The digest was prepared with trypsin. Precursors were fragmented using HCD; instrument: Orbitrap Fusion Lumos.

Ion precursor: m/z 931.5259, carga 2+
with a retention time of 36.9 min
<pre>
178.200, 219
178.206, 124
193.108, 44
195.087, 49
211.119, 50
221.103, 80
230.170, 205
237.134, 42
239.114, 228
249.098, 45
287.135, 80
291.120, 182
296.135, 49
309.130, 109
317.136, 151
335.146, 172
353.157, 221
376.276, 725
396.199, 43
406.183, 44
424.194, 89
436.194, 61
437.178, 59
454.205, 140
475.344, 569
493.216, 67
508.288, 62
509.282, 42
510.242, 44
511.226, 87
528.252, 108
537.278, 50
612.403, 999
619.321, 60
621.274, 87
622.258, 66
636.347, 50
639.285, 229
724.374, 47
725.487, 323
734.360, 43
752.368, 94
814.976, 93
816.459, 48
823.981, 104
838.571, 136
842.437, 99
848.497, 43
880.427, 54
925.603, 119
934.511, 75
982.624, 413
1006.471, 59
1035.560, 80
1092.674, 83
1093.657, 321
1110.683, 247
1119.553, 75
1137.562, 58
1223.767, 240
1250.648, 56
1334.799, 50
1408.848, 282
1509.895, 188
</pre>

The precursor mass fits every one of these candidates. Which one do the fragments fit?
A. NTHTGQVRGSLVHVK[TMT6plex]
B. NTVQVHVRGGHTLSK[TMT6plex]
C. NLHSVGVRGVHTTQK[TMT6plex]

(A)

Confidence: high
Peaks accounted for: [(211.119, "internal TH-CO"), (221.103, "internal TH-H2O"), (230.170, "intact tag"), (237.134, "internal VH"), (239.114, "internal TH"), (287.135, "internal TGQ"), (296.135, "internal HTG"), (335.146, "b3-H2O"), (353.157, "b3"), (376.276, "y1"), (424.194, "internal HTGQ"), (436.194, "b4-H2O"), (437.178, "b4-NH3"), (454.205, "b4"), (475.344, "y2"), (493.216, "b5-H2O"), (511.226, "b5"), (612.403, "y3"), (621.274, "b6-H2O"), (622.258, "b6-NH3"), (639.285, "b6"), (814.976, "y13-H2O^2"), (823.981, "y13^2"), (1223.767, "y9"), (1334.799, "y10-NH3"), (1408.848, "y11"), (1509.895, "y12")]